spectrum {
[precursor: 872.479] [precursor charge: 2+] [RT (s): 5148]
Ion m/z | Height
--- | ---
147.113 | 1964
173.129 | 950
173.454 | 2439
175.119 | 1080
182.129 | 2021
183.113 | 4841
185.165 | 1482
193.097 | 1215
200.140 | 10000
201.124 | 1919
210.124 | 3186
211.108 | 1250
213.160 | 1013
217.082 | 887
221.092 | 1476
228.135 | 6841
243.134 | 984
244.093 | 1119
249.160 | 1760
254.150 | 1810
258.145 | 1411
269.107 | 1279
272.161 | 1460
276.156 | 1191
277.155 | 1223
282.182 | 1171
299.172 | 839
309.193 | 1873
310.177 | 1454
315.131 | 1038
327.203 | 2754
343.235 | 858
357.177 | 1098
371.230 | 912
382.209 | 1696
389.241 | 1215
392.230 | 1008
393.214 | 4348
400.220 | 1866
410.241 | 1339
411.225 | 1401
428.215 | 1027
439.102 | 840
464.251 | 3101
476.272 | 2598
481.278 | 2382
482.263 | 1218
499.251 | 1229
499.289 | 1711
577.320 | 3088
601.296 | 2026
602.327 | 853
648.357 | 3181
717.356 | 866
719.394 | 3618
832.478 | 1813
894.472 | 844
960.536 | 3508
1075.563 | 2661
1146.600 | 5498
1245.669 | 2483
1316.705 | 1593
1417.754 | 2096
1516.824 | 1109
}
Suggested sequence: QVVTAVADGAIAATSIEK
Confidence: almost certain
Other possibilities: none found
Molecular formula: C75H130N20O27
Calculated monoisotopic mass: 1742.9414 Da
Explained intensity: 71%
Backbone bonds with an ion: 15 of 17
Protein's organism: Fusobacterium nucleatum
Interpreted peaks: y1 147.113; y2 276.156; y3 389.241; y4 476.272; y5 577.320; y6 648.357; y7 719.394; y8 832.478; y10 960.536; y11 1075.563; y12 1146.600; y13 1245.669; y14 1316.705; y15 1417.754; y16 1516.824; b2 228.135; b3 327.203; b5 499.289; y2-H2O 258.145; y3-H2O 371.230; b2-H2O 210.124; b2-NH3 211.108; b3-H2O 309.193; b3-NH3 310.177; b4-H2O 410.241; b4-NH3 411.225; b5-H2O 481.278; b5-NH3 482.263; b10-H2O 894.472; a2 200.140; int. VT-CO 173.129; int. VT-H2O 183.113; int. VT 201.124; int. IE 243.134; int. ADG 244.093; int. VTA-H2O 254.150; int. VTA 272.161; int. ADGA 315.131; int. AVAD 357.177

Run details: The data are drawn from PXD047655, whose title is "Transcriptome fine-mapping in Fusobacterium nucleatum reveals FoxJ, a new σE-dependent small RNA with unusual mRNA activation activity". Source organism: Fusobacterium nucleatum subsp. nucleatum ATCC 23726. Experimental condition: strain: ATCC 23726; material: cells; genome: NZ_CP028109.1. The proteins were cleaved with trypsin. Instrument: Orbitrap Fusion (fragmentation by HCD).